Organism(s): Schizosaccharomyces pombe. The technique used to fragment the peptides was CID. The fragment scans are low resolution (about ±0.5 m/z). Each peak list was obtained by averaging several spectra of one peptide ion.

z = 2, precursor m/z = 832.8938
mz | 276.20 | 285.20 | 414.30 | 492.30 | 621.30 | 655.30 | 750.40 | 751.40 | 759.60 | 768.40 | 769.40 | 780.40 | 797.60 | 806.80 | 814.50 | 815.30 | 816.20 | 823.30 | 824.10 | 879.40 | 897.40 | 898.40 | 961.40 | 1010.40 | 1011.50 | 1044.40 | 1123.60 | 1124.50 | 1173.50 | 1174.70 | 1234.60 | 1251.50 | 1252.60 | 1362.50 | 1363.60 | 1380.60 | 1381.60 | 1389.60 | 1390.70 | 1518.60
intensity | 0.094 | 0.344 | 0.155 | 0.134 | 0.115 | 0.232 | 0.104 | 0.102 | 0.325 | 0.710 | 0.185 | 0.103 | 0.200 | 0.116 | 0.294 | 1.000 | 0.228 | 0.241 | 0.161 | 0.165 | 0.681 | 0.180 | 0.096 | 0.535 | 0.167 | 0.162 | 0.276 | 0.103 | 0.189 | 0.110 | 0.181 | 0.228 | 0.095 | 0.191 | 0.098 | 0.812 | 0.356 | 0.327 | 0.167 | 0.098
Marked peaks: y2 at 276.20 | b2 at 285.20 | b3 at 414.30 | y4 at 492.30 | y5 at 621.30 | b5 at 655.30 | y12²⁺ at 759.60 | y6 or b6 at 768.40 | b7-H2O at 879.40 | y7 at 897.40 | y7 iso1 at 898.40 | y8 at 1010.40 | y8 iso1 at 1011.50 | b8 at 1044.40 | y9 at 1123.60 | y9 iso1 at 1124.50 | b9 at 1173.50 | b9 iso1 at 1174.70 | y10-NH3 at 1234.60 | y10 at 1251.50 | y10 iso1 at 1252.60 | y11 at 1380.60 | y11 iso1 at 1381.60 | b11 at 1389.60 | b11 iso1 at 1390.70 | b12 at 1518.60
Best match: FHEQLLEFETDEK (prob. 0.99)
Chemical formula: C75H109N17O26
Calculated monoisotopic mass: 1663.7730 Da
Matched intensity: 69%
Source protein: Probable sulfite reductase [NADPH] flavoprotein component (SPCC584.01c, Q09878)
Position in protein: 724-736
Organism: Schizosaccharomyces pombe
Order not fixed by the main ion series: E7-F8, T10-D11